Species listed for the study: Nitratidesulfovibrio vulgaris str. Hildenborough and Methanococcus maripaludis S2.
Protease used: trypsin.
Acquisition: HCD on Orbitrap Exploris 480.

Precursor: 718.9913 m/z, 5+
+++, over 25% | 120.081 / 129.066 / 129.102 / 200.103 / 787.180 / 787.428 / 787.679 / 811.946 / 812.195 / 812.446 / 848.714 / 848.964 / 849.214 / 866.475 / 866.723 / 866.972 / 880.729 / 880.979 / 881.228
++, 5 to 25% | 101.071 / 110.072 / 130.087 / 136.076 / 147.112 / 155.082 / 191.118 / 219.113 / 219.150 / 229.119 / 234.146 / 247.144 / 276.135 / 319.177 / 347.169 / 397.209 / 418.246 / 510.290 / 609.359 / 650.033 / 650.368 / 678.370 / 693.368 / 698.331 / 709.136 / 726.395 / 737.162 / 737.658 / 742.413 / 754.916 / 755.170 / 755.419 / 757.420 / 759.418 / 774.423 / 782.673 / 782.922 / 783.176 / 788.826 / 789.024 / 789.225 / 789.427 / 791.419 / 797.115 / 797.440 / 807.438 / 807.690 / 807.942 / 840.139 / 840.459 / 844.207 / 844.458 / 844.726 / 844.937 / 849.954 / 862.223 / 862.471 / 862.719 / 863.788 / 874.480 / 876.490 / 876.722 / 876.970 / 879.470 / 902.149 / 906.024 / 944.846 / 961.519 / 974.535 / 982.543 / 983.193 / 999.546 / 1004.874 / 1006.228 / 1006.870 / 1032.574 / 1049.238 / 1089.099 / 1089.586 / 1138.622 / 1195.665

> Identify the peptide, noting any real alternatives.
#1 AGAFVEALKDAELVNDHITLKIDENKFVIYSK	secure, 99%

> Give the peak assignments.
147.11 = y1 +K, 234.15 = y2 +S, 397.21 = y3 +Y, 510.29 = y4 +I, 609.36 = y5 +V, 678.37 = y11^2, 742.41 = y12^2 +K, 906.02 = y15^2 +ITL, 974.54 = y16^2 +H, 650.03 = y16^3, 1089.10 = y18^2 +ND, 726.40 = y18^3, 1138.62 = y19^2 +V, 797.12 = y20^3 +L, 840.14 = y21^3 +E, 863.79 = y22^3 +A, 902.15 = y23^3 +D, 944.85 = y24^3 +K, 982.54 = y25^3 +L, 1006.23 = y26^3 +A, 1049.24 = y27^3 +E, 129.07 = b2 +AG, 200.10 = b3 +A, 347.17 = b4 +F, 759.42 = b8, 129.10 = y1-H2O, 130.09 = y1-NH3, 840.46 = y14-H2O^2, 101.07 = a2, 319.18 = a4, 110.07 = H immonium, 120.08 = F immonium, 136.08 = Y immonium, 650.37 = y16^3 iso1

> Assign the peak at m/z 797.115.
m/z 797.115, ion y20^3, the last 20 residues (LVNDHITLKIDENKFVIYSK), charge 3+.